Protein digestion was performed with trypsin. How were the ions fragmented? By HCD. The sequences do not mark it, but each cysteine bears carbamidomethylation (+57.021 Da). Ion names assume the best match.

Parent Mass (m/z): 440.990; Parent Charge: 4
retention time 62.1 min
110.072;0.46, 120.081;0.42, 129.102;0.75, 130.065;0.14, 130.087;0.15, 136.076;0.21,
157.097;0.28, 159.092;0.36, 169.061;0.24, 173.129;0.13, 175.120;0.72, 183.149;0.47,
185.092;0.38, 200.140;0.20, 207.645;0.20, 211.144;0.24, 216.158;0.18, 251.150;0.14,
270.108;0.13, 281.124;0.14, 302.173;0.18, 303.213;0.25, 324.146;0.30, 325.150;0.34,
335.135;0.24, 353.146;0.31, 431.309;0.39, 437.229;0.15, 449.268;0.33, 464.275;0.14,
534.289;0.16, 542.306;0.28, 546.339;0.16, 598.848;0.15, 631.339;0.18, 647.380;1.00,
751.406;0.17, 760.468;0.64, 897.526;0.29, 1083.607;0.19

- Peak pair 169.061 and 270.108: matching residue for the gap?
  The step is 101.047; threonine (T) has residue mass 101.048 and matches it.

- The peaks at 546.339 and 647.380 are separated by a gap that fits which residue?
  The residue mass of threonine (T) is 101.048, which matches the gap of 101.041.

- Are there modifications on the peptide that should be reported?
  Yes. To be listed: cyclisation to pyroglutamate on the N-terminus.

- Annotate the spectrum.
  {"647.38": "y5", "175.12": "y1", "760.47": "y6", "183.15": "int. PI-CO", "110.07": "imm. H", "431.31": "y3", "159.09": "imm. W", "449.27": "y7^2", "353.15": "b4-H2O", "324.15": "int. WH", "897.53": "y7", "542.31": "y8^2", "303.21": "y2", "211.14": "int. PI", "169.06": "b2", "207.65": "y3-NH3^2", "1083.61": "y8", "631.34": "int. PPIWH", "216.16": "y3^2", "546.34": "y4", "598.85": "y9^2", "437.23": "int. IWH", "251.15": "int. HL", "464.28": "y11^3", "270.11": "b3"}

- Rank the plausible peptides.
  [Gln->pyro-Glu]-QGTTPPIWHLTDKKR
Chance of being right: 99%

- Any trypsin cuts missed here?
  It contains 2, located after K13 and K14.

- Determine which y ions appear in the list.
  y1, y2, y3, y4, y5, y6, y7, y8, y9 and y11.